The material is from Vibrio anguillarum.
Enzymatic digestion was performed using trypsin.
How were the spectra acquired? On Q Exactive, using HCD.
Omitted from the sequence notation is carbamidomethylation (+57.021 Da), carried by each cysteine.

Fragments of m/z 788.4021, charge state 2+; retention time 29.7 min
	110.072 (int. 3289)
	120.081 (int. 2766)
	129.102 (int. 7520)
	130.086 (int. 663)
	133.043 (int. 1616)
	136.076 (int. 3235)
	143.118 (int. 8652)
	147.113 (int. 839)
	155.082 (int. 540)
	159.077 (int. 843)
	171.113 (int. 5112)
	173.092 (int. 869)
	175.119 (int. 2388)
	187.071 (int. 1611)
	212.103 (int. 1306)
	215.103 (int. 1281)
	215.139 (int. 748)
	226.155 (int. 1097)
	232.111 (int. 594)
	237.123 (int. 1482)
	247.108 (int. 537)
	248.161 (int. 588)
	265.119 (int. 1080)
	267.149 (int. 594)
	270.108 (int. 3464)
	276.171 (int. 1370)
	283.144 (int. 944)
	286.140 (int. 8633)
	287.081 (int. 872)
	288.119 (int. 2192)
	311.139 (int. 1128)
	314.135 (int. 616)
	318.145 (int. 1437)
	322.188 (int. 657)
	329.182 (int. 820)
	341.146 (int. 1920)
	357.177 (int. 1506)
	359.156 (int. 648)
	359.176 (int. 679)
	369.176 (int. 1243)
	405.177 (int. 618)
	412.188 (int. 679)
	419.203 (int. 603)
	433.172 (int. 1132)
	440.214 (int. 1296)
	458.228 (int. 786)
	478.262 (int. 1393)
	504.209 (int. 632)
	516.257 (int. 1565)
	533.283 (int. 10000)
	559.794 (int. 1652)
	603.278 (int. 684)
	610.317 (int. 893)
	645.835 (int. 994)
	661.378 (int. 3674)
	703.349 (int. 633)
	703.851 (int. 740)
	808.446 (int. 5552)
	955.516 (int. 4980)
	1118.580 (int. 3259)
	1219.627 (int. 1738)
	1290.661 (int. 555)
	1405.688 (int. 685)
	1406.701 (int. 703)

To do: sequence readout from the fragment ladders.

Precursor neutral mass is 1574.790 Da (m/z 788.4021, charge state 2+).

y series, read from the C-terminus, starting from water plus a proton (19.018):
y1 175.119: +156.101 = R
y2 322.188: +147.069 = F
y4 533.283: +211.095 = a gap, perhaps N + P
y5 661.378: +128.095 = K
y6 808.446: +147.068 = F
y7 955.516: +147.070 = F
y8 1118.580: +163.064 = Y
y9 1219.627: +101.047 = T
y10 1290.661: +71.034 = A
y11 1405.688: +115.027 = D
What remains between the final y ion and the whole peptide (MH+)? 170.11 = a gap, perhaps A + V, or G + L/I

From the N-terminus, the b series, with one proton (1.007) as its origin:
b2 171.113: +170.106 = a gap, perhaps A + V, or G + L/I
b3 286.140: +115.027 = D
b4 357.177: +71.037 = A
b5 458.228: +101.051 = T

Combined: [gap 170.106]DATYFFK[gap 211.095]FR. These steps give only the mass of each gap.

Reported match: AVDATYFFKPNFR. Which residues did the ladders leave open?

The gap of 170.106 is AV, calculated 170.106.
The gap of 211.095 is PN, calculated 211.096.
The whole peptide comes to 1574.788 Da, against 1574.790 measured.

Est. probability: 99%
Peaks accounted for: 120.081 (Imm-F); 136.076 (Imm-Y); 143.118 (a2); 155.082 (internal AT-18); 159.077 (internal DA-28); 171.113 (b2); 173.092 (internal AT); 175.119 (y1); 187.071 (internal DA); 212.103 (internal PN); 215.103 (internal VD); 226.155 (internal KP); 237.123 (internal TY-28); 247.108 (internal TY-18); 265.119 (internal TY); 270.108 (internal DAT-18); 276.171 (internal FK); 283.144 (internal YF-28); 286.140 (b3); 288.119 (internal DAT); 311.139 (internal YF); 322.188 (y2); 329.182 (a4); 357.177 (b4); 412.188 (internal TYF); 419.203 (y3-17); 440.214 (b5-18); 458.228 (b5); 478.262 (y7^2); 516.257 (y4-17); 533.283 (y4); 559.794 (y8^2); 603.278 (b6-18); 610.317 (y9^2); 645.835 (y10^2); 661.378 (y5); 703.349 (y11^2); 703.851 (y11^2 iso1); 808.446 (y6); 955.516 (y7); 1118.580 (y8); 1219.627 (y9); 1290.661 (y10); 1405.688 (y11); 1406.701 (y11 iso1)